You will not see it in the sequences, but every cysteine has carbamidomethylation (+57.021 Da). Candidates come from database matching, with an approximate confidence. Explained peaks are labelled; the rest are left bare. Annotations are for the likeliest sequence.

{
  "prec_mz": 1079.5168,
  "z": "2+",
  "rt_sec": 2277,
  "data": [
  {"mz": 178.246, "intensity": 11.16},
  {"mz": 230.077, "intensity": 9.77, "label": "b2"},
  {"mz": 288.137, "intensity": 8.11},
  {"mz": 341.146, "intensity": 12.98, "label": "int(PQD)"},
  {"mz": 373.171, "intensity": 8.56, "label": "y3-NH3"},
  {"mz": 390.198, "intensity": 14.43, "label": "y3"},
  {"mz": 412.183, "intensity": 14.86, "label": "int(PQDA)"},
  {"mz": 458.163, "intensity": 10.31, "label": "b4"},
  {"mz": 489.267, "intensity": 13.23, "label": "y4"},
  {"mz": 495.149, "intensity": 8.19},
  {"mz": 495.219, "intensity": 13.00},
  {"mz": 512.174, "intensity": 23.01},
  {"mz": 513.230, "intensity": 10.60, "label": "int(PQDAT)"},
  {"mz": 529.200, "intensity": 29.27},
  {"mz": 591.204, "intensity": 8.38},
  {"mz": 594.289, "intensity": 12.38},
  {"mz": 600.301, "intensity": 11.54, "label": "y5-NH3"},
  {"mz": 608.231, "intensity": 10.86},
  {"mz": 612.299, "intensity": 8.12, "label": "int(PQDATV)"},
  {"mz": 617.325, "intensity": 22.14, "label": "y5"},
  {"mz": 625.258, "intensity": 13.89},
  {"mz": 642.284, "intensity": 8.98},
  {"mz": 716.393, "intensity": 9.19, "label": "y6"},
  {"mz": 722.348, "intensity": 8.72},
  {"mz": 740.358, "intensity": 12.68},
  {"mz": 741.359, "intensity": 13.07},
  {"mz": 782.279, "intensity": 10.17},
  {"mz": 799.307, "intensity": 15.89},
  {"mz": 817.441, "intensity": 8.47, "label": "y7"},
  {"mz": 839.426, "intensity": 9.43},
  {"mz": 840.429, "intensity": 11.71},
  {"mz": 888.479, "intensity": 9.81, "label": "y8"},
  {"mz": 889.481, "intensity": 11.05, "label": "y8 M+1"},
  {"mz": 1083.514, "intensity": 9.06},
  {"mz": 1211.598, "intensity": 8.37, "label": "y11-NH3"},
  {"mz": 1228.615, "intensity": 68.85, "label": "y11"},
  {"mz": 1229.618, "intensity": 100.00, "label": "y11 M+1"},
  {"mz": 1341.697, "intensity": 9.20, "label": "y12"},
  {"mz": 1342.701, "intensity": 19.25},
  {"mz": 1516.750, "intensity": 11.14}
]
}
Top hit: NDNNVLM(+15.99)IPQDATVQVQDK [good]
PTMs: oxidation on M7
Share of listed intensity explained: 57%
Protein match: Efflux transporter periplasmic adaptor subunit (CTI18_05535, A0A2G8IBL1)
Position in protein: 334-352
Organism: Prevotella intermedia
Order taken from the database: N1-D2, V5-M7, P9-D11, Q17-K19

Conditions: The sample was sourced from Prevotella intermedia ATCC 25611 = DSM 20706. The sample: strain: ATCC 25611. Proteolysis: trypsin. Tandem mass spectra were obtained on Orbitrap Fusion Lumos.